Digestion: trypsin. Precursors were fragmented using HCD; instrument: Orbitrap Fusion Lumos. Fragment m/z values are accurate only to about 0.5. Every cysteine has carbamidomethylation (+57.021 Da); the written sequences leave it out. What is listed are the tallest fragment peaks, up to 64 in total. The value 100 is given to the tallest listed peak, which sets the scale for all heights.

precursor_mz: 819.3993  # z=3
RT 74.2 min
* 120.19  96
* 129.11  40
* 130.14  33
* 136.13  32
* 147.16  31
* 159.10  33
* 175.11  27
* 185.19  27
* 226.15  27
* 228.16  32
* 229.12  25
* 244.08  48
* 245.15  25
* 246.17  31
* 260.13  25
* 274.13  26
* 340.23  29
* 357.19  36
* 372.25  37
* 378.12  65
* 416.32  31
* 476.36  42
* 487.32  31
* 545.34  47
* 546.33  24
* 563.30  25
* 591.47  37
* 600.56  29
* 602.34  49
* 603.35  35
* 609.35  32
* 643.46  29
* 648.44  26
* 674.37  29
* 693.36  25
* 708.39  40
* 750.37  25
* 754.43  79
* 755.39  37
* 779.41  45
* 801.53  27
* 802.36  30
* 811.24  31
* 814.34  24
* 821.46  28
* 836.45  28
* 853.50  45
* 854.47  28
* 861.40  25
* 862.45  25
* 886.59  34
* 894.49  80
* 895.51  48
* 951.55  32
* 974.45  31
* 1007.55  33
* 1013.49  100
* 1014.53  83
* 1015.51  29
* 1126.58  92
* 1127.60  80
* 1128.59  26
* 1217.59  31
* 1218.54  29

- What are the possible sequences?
  EKNDTSSVLNEIICVYDTEVK
Probability correct: 98%

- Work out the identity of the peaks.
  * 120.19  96 none
* 129.11  40 none
* 130.14  33 none
* 136.13  32 Imm-Y
* 147.16  31 y1
* 159.10  33 none
* 175.11  27 none
* 185.19  27 none
* 226.15  27 none
* 228.16  32 none
* 229.12  25 none
* 244.08  48 b4^2+
* 245.15  25 none
* 246.17  31 y2
* 260.13  25 none
* 274.13  26 none
* 340.23  29 none
* 357.19  36 none
* 372.25  37 b3
* 378.12  65 none
* 416.32  31 none
* 476.36  42 y4
* 487.32  31 b4
* 545.34  47 none
* 546.33  24 none
* 563.30  25 none
* 591.47  37 y5
* 600.56  29 b11-H2O^2+
* 602.34  49 none
* 603.35  35 none
* 609.35  32 b11^2+
* 643.46  29 none
* 648.44  26 none
* 674.37  29 none
* 693.36  25 none
* 708.39  40 none
* 750.37  25 none
* 754.43  79 y6
* 755.39  37 y6 isotope
* 779.41  45 none
* 801.53  27 none
* 802.36  30 b14^2+
* 811.24  31 none
* 814.34  24 none
* 821.46  28 none
* 836.45  28 y7-NH3
* 853.50  45 y7
* 854.47  28 y7 isotope
* 861.40  25 b8
* 862.45  25 none
* 886.59  34 none
* 894.49  80 none
* 895.51  48 none
* 951.55  32 none
* 974.45  31 b9
* 1007.55  33 none
* 1013.49  100 y8
* 1014.53  83 none
* 1015.51  29 none
* 1126.58  92 y9
* 1127.60  80 y9 isotope
* 1128.59  26 none
* 1217.59  31 b11
* 1218.54  29 b11 isotope

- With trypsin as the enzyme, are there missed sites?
  It contains 1, located after K2.

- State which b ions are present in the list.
  b3, b4, b8, b9, b11 and b14.